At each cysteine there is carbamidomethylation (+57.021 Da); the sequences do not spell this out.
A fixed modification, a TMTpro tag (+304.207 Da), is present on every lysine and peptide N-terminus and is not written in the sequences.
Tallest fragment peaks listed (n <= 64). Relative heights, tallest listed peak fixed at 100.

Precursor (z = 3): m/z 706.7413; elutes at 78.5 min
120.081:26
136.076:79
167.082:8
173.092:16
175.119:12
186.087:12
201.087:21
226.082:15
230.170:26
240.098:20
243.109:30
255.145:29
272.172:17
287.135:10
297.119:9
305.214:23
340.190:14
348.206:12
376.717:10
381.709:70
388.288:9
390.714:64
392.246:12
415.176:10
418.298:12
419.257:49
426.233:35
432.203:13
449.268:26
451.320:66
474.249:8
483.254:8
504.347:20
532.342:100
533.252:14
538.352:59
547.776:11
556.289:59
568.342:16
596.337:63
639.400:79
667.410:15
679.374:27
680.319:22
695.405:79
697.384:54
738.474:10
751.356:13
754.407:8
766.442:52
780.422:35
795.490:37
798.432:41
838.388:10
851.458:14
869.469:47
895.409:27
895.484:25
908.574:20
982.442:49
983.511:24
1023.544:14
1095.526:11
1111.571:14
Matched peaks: 451.320 -> y1 | 538.352 -> y2 | 639.400 -> y3 | 738.474 -> y4 | 795.490 -> y5 | 908.574 -> y6 | 392.246 -> b1 | 449.268 -> b2 | 596.337 -> b3 | 697.384 -> b4 | 798.432 -> b5 | 869.469 -> b6 | 983.511 -> b7 | 1111.571 -> b8 | 679.374 -> b4-18 | 780.422 -> b5-18 | 851.458 -> b6-18 | 568.342 -> a3 | 287.135 -> TAN internal | 120.081 -> immonium F | 305.214 -> tag ion
Candidate: SGFTTANQVLGVTSK
Confidence in the match: 0.99
Modified residues: only the fixed ones | Calculated mass: 2117.1978 Da | Matched intensity: 38% | Backbone bonds with an ion: 14 of 14 | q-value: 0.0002 | Organism: Rattus norvegicus | Measured neutral mass: 2117.202 Da

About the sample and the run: Sample from Rattus norvegicus. Experimental condition: strain: Wistar (RjHan:WI), male; material: liver; fraction: 1. Digestion: trypsin. MS instrument: Q Exactive HF | fragmentation: HCD.